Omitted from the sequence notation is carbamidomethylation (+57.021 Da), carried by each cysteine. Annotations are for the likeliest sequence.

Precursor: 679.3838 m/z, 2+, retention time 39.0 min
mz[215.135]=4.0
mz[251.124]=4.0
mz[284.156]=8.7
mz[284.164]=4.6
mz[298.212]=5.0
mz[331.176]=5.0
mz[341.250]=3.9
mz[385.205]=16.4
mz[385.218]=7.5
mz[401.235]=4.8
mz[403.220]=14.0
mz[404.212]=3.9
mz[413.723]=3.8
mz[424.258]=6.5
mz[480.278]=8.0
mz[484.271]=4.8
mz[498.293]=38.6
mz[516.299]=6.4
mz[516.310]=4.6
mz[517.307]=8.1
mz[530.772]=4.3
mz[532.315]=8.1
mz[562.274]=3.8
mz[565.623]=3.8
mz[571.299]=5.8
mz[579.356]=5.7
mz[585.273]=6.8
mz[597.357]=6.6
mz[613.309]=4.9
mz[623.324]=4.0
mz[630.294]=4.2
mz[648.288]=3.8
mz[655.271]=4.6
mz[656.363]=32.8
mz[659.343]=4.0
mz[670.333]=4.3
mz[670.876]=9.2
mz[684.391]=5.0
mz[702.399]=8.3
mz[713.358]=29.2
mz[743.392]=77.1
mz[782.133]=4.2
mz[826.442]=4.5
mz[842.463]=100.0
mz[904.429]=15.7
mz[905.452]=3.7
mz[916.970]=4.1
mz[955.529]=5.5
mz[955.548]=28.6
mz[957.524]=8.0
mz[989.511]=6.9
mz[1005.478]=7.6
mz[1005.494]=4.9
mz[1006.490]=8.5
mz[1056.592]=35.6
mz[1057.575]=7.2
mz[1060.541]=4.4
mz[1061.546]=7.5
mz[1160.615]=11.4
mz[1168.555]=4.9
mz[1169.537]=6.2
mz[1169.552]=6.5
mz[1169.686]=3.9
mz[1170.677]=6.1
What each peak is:
- 656.363: y(6)
- 743.392: y(7) +S
- 842.463: y(8) +V
- 955.548: y(9) +I
- 1056.592: y(10) +T
- 1169.686: y(11) +I
- 403.220: b(4)
- 516.299: b(5) +I
- 702.399: b(7) +VS
- 284.164: b(3)-H2O
- 385.205: b(4)-H2O
- 498.293: b(5)-H2O
- 597.357: b(6)-H2O
- 684.391: b(7)-H2O
- 670.876: parent-NH3^2+
Candidates, best first:
1) STITIVSPSVEPK - 99%
Formula: C60H104N14O21
Theoretical neutral mass: 1356.7500 Da
Precursor mass error: +2.2 ppm
Order not fixed by the main ion series: S1-T2, P8-K13

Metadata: Source species: Candidatus Lokiarchaeum ossiferum. Experimental condition: material: formaldehyde-crosslinked cell lysate; treatment: anti-Lokiactin antibody pull-down; extract: immunoprecipitation, on-bead digest. The peptides come from proteins digested with trypsin. Measurements were performed with timsTOF HT as the instrument.